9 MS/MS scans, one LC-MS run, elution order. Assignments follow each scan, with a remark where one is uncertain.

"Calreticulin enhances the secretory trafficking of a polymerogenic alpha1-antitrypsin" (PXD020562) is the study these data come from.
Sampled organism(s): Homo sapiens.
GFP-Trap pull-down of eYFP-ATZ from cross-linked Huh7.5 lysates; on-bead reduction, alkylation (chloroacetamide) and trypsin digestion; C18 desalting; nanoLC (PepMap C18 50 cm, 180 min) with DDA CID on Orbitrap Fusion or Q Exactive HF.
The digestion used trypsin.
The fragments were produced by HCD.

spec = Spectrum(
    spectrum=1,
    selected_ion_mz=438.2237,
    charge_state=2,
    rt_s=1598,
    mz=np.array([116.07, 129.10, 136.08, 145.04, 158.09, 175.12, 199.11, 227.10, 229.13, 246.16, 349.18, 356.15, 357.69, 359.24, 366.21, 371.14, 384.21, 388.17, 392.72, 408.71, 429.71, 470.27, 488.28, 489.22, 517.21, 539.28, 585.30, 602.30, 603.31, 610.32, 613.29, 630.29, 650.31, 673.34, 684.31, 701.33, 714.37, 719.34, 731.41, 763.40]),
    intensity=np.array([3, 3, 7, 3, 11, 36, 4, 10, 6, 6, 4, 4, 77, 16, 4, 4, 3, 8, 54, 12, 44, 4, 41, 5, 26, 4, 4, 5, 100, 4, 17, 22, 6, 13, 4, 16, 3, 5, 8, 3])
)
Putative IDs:
#1 QC[+57.0215]VELAR [90%]
Elemental formula: C35H62N12O12S | Share of listed intensity explained: 44% | Observed mass: 874.433 Da
Peak identities: {"y1-NH3": 158.09, "y1": 175.12, "y2-NH3": 229.13, "y2": 246.16, "y3": 359.24, "b3-NH3": 371.14, "b3": 388.17, "precursor-NH3²⁺": 429.71, "y4-H2O": 470.27, "y4": 488.28, "a4": 489.22, "b4": 517.21, "a5": 602.30, "b5": 630.29, "a6": 673.34, "b6-NH3": 684.31, "b6": 701.33}

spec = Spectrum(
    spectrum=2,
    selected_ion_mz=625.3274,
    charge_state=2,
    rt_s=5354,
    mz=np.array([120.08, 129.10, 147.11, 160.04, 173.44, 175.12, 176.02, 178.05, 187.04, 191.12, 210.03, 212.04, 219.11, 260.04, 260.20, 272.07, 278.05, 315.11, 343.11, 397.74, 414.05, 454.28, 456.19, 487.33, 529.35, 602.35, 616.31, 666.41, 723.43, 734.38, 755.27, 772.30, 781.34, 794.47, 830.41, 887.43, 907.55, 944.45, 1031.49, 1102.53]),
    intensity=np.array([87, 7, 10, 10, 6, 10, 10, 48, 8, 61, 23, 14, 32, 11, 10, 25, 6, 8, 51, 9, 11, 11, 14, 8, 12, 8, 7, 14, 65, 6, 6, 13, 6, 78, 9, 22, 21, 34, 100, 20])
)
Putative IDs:
#1 C[+39.9949]GAALAGHQLIR [70%]
Observed mass: 1248.640 Da
Peak identities: {"y1": 175.12, "b3": 272.07, "a4": 315.11, "b4": 343.11, "y7²⁺": 397.74, "y8²⁺": 454.28, "b5": 456.19, "y4": 529.35, "y5": 666.41, "y6": 723.43, "y7": 794.47, "y8": 907.55, "b10-H2O": 944.45}

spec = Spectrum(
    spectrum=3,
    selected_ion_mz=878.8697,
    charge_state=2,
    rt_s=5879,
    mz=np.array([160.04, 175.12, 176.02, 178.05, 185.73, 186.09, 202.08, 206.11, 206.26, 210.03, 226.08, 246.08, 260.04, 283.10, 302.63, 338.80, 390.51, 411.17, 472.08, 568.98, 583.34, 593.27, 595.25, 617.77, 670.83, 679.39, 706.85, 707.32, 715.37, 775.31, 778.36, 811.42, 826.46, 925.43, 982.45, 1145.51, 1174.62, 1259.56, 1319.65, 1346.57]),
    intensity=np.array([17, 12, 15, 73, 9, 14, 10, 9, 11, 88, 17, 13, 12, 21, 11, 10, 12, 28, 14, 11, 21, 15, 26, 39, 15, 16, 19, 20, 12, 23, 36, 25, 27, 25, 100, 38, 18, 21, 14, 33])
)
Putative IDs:
#1 GN[-17.0265]AGQSNYGFANSAMER [70%]
Observed mass: 1755.725 Da
Peak identities: {"y1": 175.12, "internal GQ": 186.09, "internal SN": 202.08, "b3": 226.08, "b4": 283.10, "b5": 411.17, "y5": 593.27, "y6": 707.32, "b8": 775.31, "y7": 778.36, "y8": 925.43, "y9": 982.45, "y10": 1145.51, "y11": 1259.56, "y12": 1346.57}

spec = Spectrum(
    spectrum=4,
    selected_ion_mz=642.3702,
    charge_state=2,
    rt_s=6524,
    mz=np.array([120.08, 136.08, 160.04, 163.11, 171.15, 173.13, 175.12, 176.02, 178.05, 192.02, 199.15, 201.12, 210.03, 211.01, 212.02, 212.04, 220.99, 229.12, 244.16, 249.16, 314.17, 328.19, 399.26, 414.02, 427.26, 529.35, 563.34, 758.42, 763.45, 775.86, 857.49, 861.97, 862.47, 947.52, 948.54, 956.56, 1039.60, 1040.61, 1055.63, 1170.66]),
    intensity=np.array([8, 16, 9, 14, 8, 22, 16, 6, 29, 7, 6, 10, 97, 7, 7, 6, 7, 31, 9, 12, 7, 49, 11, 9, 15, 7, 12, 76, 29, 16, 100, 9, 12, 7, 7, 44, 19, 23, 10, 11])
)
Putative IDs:
#1 IDVVVNN[+0.9840]AGILR [60%]
#2 IDVVVN[+0.9840]NAGILR [35%]
Observed mass: 1282.726 Da
Peak identities (first sequence): {"internal VV-CO": 171.15, "y1": 175.12, "internal VV": 199.15, "a2": 201.12, "b2": 229.12, "y6-NH3²⁺": 314.17, "b3": 328.19, "a4": 399.26, "b4": 427.26, "y5": 529.35, "y7": 758.42, "y8": 857.49, "y9": 956.56, "y10": 1055.63, "y11": 1170.66}

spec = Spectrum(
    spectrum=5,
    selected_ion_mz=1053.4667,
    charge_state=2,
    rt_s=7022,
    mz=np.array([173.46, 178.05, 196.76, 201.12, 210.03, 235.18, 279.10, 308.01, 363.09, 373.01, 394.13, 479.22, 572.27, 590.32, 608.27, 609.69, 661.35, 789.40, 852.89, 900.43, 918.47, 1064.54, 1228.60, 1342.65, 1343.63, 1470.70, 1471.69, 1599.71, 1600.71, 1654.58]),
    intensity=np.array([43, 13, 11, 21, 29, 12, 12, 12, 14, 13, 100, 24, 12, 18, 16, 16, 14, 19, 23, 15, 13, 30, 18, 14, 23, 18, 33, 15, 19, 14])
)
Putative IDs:
#1 YDDIEGANYFQ[+0.9840]QANELSK [60%]
#2 YDDIEGANYFQQ[+0.9840]ANELSK [20%]
#3 YDDIEGAN[+0.9840]YFQQANELSK [15%]
Observed mass: 2104.919 Da
Peak identities (first sequence): {"internal LS": 201.12, "b2": 279.10, "b3": 394.13, "y5": 590.32, "y6": 661.35, "y7": 789.40, "y8-H2O": 900.43, "y8": 918.47, "y10": 1228.60, "y11": 1342.65, "y13": 1470.70, "y14": 1599.71, "y14 M+1": 1600.71}

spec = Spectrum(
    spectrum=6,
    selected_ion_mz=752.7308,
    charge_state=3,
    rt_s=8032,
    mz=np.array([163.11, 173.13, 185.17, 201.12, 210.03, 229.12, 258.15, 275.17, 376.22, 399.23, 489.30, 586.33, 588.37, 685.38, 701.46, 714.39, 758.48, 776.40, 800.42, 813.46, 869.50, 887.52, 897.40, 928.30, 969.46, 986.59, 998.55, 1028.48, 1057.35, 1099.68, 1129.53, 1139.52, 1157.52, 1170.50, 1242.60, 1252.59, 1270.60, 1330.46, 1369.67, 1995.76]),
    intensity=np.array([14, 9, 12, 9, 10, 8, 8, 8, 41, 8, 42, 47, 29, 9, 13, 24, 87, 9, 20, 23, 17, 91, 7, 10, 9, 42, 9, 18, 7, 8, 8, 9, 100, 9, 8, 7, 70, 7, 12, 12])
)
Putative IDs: unassigned
Observed mass: 2255.171 Da

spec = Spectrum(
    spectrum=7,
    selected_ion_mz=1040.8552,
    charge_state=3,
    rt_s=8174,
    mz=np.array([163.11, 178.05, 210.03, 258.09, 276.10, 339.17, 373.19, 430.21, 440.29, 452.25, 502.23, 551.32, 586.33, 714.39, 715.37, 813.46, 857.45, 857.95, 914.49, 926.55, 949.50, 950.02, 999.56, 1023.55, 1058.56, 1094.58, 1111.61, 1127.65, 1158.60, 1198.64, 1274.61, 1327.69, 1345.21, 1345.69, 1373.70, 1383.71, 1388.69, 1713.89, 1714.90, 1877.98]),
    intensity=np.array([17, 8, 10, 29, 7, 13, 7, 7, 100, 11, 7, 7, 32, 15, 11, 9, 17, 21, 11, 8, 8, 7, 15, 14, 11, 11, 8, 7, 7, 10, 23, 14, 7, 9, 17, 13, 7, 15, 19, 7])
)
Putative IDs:
#1 GSMVGPFQEAAFALPVSGMDKPVFTDPPVK picked at isotope +1 [75%]
#2 GSMVGPFQ[+0.9840]EAAFALPVSGMDKPVFTDPPVK [15%]
Observed mass: 3119.544 Da (M+1 peak)
Peak identities (first sequence): {"b3-H2O": 258.09, "b3": 276.10, "internal PFQ": 373.19, "internal GPFQ": 430.21, "y4": 440.29, "internal PFQE": 502.23, "y16²⁺": 857.45, "y16²⁺ M+1": 857.95, "y18²⁺": 949.50, "y9": 999.56, "y20²⁺": 1058.56, "y10": 1127.65, "y22²⁺": 1158.60, "b25-NH3²⁺": 1274.61, "y12": 1373.70, "b14-H2O": 1388.69, "y16": 1713.89, "y16 M+1": 1714.90}

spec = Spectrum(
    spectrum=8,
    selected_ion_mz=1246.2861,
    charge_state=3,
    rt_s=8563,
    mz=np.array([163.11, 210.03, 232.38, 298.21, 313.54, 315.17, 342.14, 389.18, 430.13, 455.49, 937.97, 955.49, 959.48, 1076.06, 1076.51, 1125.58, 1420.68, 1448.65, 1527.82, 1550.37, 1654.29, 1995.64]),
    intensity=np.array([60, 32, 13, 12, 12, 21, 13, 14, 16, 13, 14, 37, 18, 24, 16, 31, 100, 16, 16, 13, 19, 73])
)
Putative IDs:
#1 SVQVTESDLGSESELLVTIGATVPTGFEQTAADEVR picked at isotope +1 [60%]
Observed mass: 3735.836 Da (M+1 peak)
Peak identities: {"b3": 315.17, "b9": 959.48, "y13": 1420.68, "b14": 1448.65}

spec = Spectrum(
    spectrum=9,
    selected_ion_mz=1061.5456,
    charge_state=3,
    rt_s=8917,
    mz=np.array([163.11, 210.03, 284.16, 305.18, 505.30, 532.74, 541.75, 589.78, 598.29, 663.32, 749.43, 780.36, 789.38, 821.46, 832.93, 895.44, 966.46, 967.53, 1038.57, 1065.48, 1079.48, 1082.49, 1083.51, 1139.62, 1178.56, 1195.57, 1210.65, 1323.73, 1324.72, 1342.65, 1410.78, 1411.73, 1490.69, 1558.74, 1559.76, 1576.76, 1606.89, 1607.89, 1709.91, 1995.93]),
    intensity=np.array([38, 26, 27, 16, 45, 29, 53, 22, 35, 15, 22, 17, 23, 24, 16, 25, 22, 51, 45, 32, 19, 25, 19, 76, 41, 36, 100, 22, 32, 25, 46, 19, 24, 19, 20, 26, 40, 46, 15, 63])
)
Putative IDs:
#1 QLAHQSN[+0.9840]STNIFFSPVSIATAFAMLSLGTK [50%]
#2 QLAHQSNSTN[+0.9840]IFFSPVSIATAFAMLSLGTK [15%]
#3 QLAHQ[+0.9840]SNSTNIFFSPVSIATAFAMLSLGTK [10%]
#4 Q[+0.9840]LAHQSNSTNIFFSPVSIATAFAMLSLGTK [10%]
Observed mass: 3181.615 Da
Peak identities (first sequence): {"internal SPV": 284.16, "y3": 305.18, "y5": 505.30, "b10-H2O²⁺": 532.74, "b10²⁺": 541.75, "b11-NH3²⁺": 589.78, "b11²⁺": 598.29, "b12-NH3²⁺": 663.32, "y7": 749.43, "b7": 780.36, "y9": 967.53, "y10": 1038.57, "b10-NH3": 1065.48, "b10": 1082.49, "y11": 1139.62, "b11-NH3": 1178.56, "b11": 1195.57, "y12": 1210.65, "y13": 1323.73, "y13 M+1": 1324.72, "b12": 1342.65, "y14": 1410.78, "b14-H2O": 1558.74, "b14": 1576.76, "y16": 1606.89, "y16 M+1": 1607.89}